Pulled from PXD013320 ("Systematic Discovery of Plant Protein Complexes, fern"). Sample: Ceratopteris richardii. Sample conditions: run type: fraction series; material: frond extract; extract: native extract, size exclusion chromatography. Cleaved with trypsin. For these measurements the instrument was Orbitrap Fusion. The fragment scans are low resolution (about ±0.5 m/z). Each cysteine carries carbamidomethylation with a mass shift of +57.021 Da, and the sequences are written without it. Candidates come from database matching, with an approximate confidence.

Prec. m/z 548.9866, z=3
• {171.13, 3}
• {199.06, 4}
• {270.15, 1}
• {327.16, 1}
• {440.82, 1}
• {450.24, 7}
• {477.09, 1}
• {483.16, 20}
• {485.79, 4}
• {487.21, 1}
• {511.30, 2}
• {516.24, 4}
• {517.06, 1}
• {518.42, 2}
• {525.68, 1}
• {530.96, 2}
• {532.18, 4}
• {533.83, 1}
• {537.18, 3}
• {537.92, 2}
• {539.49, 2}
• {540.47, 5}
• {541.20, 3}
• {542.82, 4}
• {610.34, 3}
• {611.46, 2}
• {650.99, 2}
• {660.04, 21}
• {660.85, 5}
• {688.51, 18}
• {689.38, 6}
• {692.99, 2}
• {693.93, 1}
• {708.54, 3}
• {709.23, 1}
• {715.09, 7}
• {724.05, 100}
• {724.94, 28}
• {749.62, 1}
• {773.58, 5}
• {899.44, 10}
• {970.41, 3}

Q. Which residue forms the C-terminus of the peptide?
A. Lysine, K.

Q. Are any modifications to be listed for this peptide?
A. No modification to report.

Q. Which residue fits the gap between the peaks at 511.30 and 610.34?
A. Observed difference: 99.04. Matching residue: valine (V). Residue mass: 99.07.

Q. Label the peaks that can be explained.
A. y4 511.30, y5 +V 610.34, y12²⁺ 660.04, y13²⁺ +G 688.51, y14²⁺ +A 724.05, y14³⁺ 483.16, y15²⁺ +V 773.58, b2 +VV 199.06, a2 171.13

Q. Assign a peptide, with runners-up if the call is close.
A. VVAGPGDKPTIVVQHK (confidence 0.99)

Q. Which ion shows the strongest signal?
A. That peak, m/z 724.05, is y14²⁺: the last 14 residues (AGPGDKPTIVVQHK), charge 2+.

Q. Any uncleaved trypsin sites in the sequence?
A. No.